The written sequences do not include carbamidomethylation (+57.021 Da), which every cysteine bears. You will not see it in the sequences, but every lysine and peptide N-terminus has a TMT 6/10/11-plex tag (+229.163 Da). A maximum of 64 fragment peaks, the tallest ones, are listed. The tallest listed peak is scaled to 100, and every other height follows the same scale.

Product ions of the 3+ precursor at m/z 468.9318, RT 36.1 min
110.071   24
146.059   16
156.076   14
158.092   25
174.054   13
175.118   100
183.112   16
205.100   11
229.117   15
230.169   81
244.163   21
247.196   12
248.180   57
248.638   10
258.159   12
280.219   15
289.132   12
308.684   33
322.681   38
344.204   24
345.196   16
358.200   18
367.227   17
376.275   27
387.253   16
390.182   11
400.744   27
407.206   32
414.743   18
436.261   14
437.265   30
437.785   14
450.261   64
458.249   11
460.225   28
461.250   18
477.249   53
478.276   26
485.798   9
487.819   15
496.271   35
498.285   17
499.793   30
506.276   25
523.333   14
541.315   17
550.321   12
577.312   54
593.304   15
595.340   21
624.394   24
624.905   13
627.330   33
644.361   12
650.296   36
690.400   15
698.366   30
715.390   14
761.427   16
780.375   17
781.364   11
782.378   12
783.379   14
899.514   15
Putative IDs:
1. REEAIAVTMR - 99%
Chemical formula: C56[13C]4H106N17[15N]O18S
Precursor mass error: -1.6 ppm
Bond coverage: 8 of 9
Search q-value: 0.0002
Order not shown by the fragments: R1-E2
Fragment annotation: 175.12 y1, 407.21 y3, 506.28 y4, 577.31 y5, 690.40 y6, 761.43 y7, 258.16 b2^2+, 644.36 b3, 322.68 b3^2+, 715.39 b4, 358.20 b4^2+, 414.74 b5^2+, 899.51 b6, 450.26 b6^2+, 499.79 b7^2+, 550.32 b8^2+, 158.09 y1-NH3, 289.13 y2-NH3, 390.18 y3-NH3, 498.29 b2-NH3, 627.33 b3-NH3, 698.37 b4-NH3, 541.32 b8-H2O^2+, 230.17 intact tag

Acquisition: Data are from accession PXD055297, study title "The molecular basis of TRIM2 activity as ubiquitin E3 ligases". Species listed for the study: Homo sapiens and Mus musculus. The sample: method: TMT isobaric labelling, high pH reversed-phase fractionation, nanoLC-MS/MS DDA; fraction: fraction 7. Cleaved with trypsin. The peptide ions were fragmented by HCD.